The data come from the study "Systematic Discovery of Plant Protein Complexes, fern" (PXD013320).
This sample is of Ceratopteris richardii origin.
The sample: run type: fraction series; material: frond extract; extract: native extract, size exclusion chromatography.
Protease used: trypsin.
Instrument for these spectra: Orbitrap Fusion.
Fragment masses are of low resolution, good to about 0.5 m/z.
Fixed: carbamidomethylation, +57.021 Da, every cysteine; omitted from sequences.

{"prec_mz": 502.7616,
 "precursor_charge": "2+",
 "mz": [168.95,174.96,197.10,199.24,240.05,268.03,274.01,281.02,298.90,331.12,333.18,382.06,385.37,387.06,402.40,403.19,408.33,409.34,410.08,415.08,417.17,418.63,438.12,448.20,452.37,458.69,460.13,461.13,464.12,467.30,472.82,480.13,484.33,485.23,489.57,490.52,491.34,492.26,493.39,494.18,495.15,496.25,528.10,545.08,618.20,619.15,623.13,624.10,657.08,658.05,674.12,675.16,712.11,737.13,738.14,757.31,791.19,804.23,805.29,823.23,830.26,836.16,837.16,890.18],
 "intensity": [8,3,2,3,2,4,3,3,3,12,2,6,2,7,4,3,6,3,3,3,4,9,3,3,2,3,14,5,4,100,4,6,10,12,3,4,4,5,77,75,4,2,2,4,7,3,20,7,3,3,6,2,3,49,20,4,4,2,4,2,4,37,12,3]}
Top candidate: APVNYEGVR (prob. 0.99)
Modified residues: none
Formula: C44H69N13O14
Monoisotopic mass: 1003.5087 Da
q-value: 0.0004
Stretches of unproven order: none
Annotated peaks:
mz,ion
168.95,b2
174.96,y1
240.05,a3
268.03,b3
274.01,y2
331.12,y3
382.06,b4
418.63,y7++
460.13,y4
461.13,y4 isotope
467.30,y8++
493.39,prec-H2O++
528.10,b5-NH3
545.08,b5
623.13,y5
624.10,y5 isotope
657.08,b6-NH3
674.12,b6
675.16,b6 isotope
737.13,y6
738.14,y6 isotope
830.26,b8
836.16,y7
837.16,y7 isotope